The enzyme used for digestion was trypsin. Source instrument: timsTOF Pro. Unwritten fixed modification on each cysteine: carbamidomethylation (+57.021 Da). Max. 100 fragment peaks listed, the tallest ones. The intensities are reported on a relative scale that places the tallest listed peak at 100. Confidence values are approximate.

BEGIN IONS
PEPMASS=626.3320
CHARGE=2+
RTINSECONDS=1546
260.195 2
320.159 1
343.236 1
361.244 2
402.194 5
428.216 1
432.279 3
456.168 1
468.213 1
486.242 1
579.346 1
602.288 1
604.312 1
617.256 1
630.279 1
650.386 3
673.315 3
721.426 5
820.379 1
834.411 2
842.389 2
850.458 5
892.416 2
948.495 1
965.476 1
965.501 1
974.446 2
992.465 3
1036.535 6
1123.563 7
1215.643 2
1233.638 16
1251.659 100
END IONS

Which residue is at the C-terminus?
Lysine (K)

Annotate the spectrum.
y2 = 260.195, y3 = 361.244, y4 = 432.279, y5 = 579.346, y6 = 650.386, y7 = 721.426, y8 = 850.458, y9 = 965.501, y10 = 1036.535, y11 = 1123.563, b4 = 402.194, b6 = 602.288, b7 = 673.315, b8 = 820.379, b10 = 992.465, y3-H2O = 343.236, b10-H2O = 974.446, precursor = 1251.659, FAT internal = 320.159

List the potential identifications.
KSADEAAFATLK (prob. 99%)

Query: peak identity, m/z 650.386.
Peak at m/z 650.386, assigned y6: the last 6 residues (AFATLK), charge 1+.